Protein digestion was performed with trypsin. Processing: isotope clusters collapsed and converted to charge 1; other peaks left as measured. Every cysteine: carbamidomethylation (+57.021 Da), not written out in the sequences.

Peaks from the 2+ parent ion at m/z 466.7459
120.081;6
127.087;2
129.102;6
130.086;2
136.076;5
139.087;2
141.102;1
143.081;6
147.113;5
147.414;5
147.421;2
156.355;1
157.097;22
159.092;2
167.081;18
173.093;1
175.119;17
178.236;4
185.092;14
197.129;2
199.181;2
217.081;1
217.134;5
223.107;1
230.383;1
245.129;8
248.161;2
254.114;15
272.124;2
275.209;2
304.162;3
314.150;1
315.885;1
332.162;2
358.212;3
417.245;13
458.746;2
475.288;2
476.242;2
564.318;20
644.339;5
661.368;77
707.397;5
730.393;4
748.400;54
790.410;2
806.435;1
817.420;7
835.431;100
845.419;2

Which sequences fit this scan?
1. PSSPFIER, 99%

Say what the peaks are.
120.08 [imm F], 157.10 [a2], 167.08 [b2-H2O], 175.12 [y1], 185.09 [b2], 217.13 [PF-CO internal], 245.13 [PF internal], 254.11 [b3-H2O], 272.12 [b3], 304.16 [y2], 314.15 [SPF-H2O internal], 332.16 [SPF internal], 358.21 [PFI internal], 417.25 [y3], 564.32 [y4], 644.34 [y5-NH3], 661.37 [y5], 730.39 [y6-H2O], 748.40 [y6], 817.42 [y7-H2O], 835.43 [y7]